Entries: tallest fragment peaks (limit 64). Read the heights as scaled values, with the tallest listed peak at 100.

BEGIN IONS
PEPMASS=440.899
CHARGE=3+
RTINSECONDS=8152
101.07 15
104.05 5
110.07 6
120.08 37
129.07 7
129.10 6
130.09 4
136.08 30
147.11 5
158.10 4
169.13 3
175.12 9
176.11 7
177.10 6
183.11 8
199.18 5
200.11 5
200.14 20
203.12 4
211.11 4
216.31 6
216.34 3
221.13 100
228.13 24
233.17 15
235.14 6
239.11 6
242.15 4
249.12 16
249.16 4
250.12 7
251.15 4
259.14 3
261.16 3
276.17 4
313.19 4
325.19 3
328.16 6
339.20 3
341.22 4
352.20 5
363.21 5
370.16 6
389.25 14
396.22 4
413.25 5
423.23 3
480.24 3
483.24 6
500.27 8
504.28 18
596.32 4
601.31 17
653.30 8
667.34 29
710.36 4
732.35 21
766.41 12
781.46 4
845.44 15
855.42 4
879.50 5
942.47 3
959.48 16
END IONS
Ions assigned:
m/z 147.11: y1
m/z 250.12: y2
m/z 363.21: y3
m/z 500.27: y4
m/z 601.31: y5
m/z 732.35: y6
m/z 845.44: y7
m/z 423.23: y7++
m/z 959.48: y8
m/z 480.24: y8++
m/z 249.12: b2
m/z 129.10: y1-H2O
m/z 130.09: y1-NH3
m/z 483.24: y4-NH3
m/z 221.13: a2
m/z 200.14: int IN-CO
m/z 228.13: int IN
m/z 233.17: int FI-CO
m/z 239.11: int TH
m/z 251.15: int HI
m/z 261.16: int FI
m/z 341.22: int INL
m/z 352.20: int THI
m/z 370.16: int MTH
m/z 104.05: M immonium
m/z 110.07: H immonium
m/z 120.08: F immonium
First choice: TFINLMTHICK
Chance of being right: 99%
Mods: none; Matched intensity: 58%; Backbone bonds with an ion: 9 of 10; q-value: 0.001; Protein: V-type proton ATPase subunit H (ATP6V1H, Q9UI12); Location: 76-86; Protein's organism: Homo sapiens; Observed mass: 1319.675 Da

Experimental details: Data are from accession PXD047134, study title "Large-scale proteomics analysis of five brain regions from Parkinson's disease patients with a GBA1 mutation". Sample origin: Homo sapiens. The enzyme used for digestion was trypsin. Spectra were recorded on Q Exactive HF using HCD fragmentation.